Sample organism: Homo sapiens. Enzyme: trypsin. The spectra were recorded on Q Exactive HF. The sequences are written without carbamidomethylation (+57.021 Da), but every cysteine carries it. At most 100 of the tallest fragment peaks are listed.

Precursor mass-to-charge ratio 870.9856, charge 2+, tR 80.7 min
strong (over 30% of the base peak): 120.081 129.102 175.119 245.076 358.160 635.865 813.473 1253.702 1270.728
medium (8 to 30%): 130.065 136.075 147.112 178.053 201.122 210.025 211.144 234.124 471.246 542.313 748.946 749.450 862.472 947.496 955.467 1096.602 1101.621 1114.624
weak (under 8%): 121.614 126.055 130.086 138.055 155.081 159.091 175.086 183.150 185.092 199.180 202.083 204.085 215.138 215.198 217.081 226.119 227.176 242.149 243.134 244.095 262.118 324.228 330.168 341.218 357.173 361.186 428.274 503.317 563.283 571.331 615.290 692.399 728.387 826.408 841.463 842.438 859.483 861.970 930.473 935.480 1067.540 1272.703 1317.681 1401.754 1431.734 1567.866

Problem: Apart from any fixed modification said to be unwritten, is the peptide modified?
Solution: Yes: deamidation on N1.

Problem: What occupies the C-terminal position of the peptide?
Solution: Arginine [R].

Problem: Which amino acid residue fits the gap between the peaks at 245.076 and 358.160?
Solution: The two peaks differ by 113.084; this matches leucine or isoleucine (L/I), residue mass 113.084.

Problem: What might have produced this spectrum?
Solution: N(+0.98)ELIPLIYLENPRR (confidence 0.99)

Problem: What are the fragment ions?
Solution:
136.075	immonium Y
175.119	y1
183.150	int(IP-CO)
199.180	int(LI-CO)
211.144	int(IP)
215.138	int(EL-CO)
217.081	a2
227.176	int(LI)
243.134	int(EL)
245.076	b2
324.228	int(LIP)
330.168	a3
357.173	int(LEN)
358.160	b3
428.274	y3
471.246	b4
542.313	y4
635.865	y10^2
692.399	y11^2
748.946	y12^2
749.450	y12^2 M+1
813.473	y13^2
861.970	parent-H2O^2
862.472	parent-NH3^2
930.473	y7-NH3
947.496	y7
1253.702	y10-NH3
1270.728	y10